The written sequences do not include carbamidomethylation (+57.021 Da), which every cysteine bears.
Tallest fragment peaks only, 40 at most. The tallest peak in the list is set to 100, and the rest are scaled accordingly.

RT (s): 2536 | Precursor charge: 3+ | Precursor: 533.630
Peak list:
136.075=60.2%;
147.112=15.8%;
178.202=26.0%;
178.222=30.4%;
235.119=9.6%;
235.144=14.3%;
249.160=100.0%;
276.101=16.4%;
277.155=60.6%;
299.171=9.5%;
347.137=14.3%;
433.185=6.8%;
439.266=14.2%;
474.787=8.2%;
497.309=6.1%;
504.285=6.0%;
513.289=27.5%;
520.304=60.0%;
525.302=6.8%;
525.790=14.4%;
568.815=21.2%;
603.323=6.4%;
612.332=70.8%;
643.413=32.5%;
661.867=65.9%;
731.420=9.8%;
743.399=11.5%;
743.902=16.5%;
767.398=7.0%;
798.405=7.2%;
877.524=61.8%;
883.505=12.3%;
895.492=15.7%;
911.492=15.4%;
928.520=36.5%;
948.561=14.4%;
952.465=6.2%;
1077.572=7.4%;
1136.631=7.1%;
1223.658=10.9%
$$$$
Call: IYVSGMAPHPSLAKK (very high)
Formula: C73H119N19O19S | Calculated mass: 1597.8650 Da | Matched intensity: 66% | Backbone bonds with an ion: 8 of 14 | Order not fixed by the main ion series: G5-M6, P8-H9, P10-K14
Labelled peaks:
249.160 → a2
612.332 → y12 2+
661.867 → y13 2+
877.524 → y8
277.155 → b2
136.075 → imm. Y
643.413 → y6
568.815 → y11 2+
743.902 → y14 2+ M+1
276.101 → internal SGM
147.112 → y1
948.561 → y9
347.137 → internal SGMA
439.266 → y8 2+
743.399 → y14 2+
1223.658 → y12
235.119 → internal PH
474.787 → y9 2+
1136.631 → y11
603.323 → y12-H2O 2+
497.309 → internal PSLAK

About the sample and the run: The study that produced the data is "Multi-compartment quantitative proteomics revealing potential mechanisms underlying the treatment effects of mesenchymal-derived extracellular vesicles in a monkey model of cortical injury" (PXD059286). Origin (species): Macaca mulatta. Sample conditions: material: depleted plasma; health: cortical injury of primary motor cortex; time: 14 days after injury (before second infusion). The proteins had been digested by trypsin. Run on Orbitrap Fusion Lumos, fragmented with HCD.